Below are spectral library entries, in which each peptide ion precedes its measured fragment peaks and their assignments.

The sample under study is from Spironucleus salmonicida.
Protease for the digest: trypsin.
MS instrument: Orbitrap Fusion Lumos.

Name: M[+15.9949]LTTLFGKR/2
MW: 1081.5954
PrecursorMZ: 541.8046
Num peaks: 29
120.080 3 Imm-F
122.081 23
129.102 6
143.713 4
149.023 4
169.133 16
175.118 8 y1
187.143 4
233.131 34 a2
250.532 4
261.125 19 b2
283.150 5
298.175 5 b3-CH4SO
355.170 5
360.234 14 y3
495.795 5
501.291 6
507.301 25 y4
509.803 7 precursor-CH4SO^2+
620.385 22 y5
721.432 64 y6
805.463 5
822.480 100 y7
840.517 8
935.563 7 y8
945.549 15
971.516 5
971.619 6
971.709 6
Probability correct: 99%

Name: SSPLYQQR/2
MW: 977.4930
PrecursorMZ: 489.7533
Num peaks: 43
125.107 2
147.076 5 a2
155.118 2
158.092 1 y1-NH3
173.121 1
173.128 22
175.071 4 b2
175.119 20 y1
183.149 14
201.123 12
203.066 3
211.144 6
231.061 2
245.076 4
254.113 2 b3-H2O
269.124 3
286.151 2 y2-NH3
287.134 5
298.139 3
304.161 8
318.093 4
360.103 5
394.208 1 y6-NH3^2+
400.218 1
402.721 30 y6^2+
417.245 14
431.235 8 y3
447.135 3
528.277 4
546.287 27
577.271 1 y4-NH3
594.298 48 y4
661.314 33
707.383 24 y5
759.319 4
770.382 2
776.341 64
777.275 2
804.435 22 y6
845.361 9
863.373 100
873.356 5
972.825 1
Probability correct: 99%

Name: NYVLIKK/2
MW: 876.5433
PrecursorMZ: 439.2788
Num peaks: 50
122.081 11
129.102 30 y1-H2O
130.086 3 y1-NH3
136.075 21 Imm-Y
146.060 4
147.112 6 y1
175.119 12
185.092 15
185.165 4
199.180 2
213.159 7
232.140 8
233.092 12
250.118 47 a2
270.181 9
275.207 17 y2
278.113 13 b2
280.165 34
298.175 8
304.161 4
361.182 6
377.181 11 b3
385.207 2
386.204 2
387.249 2
388.290 7 y3
391.192 4
421.702 8
422.196 7
430.708 67
448.214 61
458.235 29
501.374 25 y4
517.302 2
545.231 5
546.214 2
563.240 100
571.321 2
600.442 42 y5
620.373 1
628.328 2
647.032 2
676.324 21
680.409 4
686.310 7
699.377 2
742.407 2
744.404 2
763.504 8 y6
773.490 13
Probability correct: 99%

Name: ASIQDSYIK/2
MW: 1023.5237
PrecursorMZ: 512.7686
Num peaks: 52
122.077 5
122.081 100
129.102 15 y1-H2O
130.086 4 y1-NH3
131.081 11 a2
136.075 15 Imm-Y
147.112 17 y1
157.133 3
159.076 7 b2
173.128 31 int SI-CO
201.123 4 int SI
226.154 6
239.113 3
242.149 8 int IQ
242.185 5 y2-H2O
244.092 13 int QD
244.165 19 a3
248.205 3
254.149 7 b3-H2O
260.196 6 y2
313.113 5
340.008 3
346.699 4
348.118 6 int DSY-H2O
355.202 17
358.209 4
366.128 6 int DSY
377.191 4 y6^2+
423.259 6 y3
425.219 4 y7-NH3^2+
449.164 5
451.226 6
466.241 5
476.176 8
477.159 4
495.630 4
510.289 25 y4
553.272 5
572.339 13
581.300 4
589.257 4
625.316 48 y5
698.304 5
709.396 27
735.365 17 y6-H2O
736.349 38 y6-NH3
753.376 92 y6
779.408 5
866.460 36 y7
953.491 12 y8
971.286 6
971.393 9
Probability correct: 99%

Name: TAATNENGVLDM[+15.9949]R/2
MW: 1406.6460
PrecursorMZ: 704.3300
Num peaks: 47
129.102 6
145.096 43 a2
173.091 100 b2
217.642 8
244.128 30 b3
258.155 40 y2-CH4SO
322.153 66 y2
419.670 9
437.178 30 y3
473.756 9
486.262 11 y4-CH4SO
498.437 17
512.675 29
515.461 35
545.523 44
550.262 63 y4
555.564 32
560.255 36
567.115 52
576.338 42
579.117 35
585.445 48
607.985 38
609.035 75
611.108 59
612.604 73
614.962 38
626.858 39
626.997 56
627.056 52
635.025 37
652.819 48
701.599 14
706.350 56 y6
752.496 16
756.395 43 y7-CH4SO
820.392 56 y7
885.443 19
949.432 32 y8
971.390 17
999.481 47 y9-CH4SO
1063.475 40 y9
1100.527 42 y10-CH4SO
1147.098 13
1164.529 31 y10
1171.571 19
1349.060 13
Probability correct: 99%

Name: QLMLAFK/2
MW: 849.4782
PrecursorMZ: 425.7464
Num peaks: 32
120.080 17 Imm-F
122.081 100
129.102 16 y1-H2O
130.086 8 y1-NH3
147.112 35 y1
157.083 8
165.022 12
183.062 17
196.143 31
197.127 29
215.057 12
224.138 14 b2-H2O
233.068 14
239.088 14
258.003 70
258.948 42
259.047 83
276.014 12
276.993 15
294.179 46 y2
316.168 11 int MLA
355.178 33 b3-H2O
356.161 11 b3-NH3
365.216 69 y3
389.033 10
408.199 28
416.739 41 precursor-H2O^2+
468.261 35 b4-H2O
478.298 55 y4
539.297 41 b5-H2O
609.337 61 y5
692.685 11
Probability correct: 99%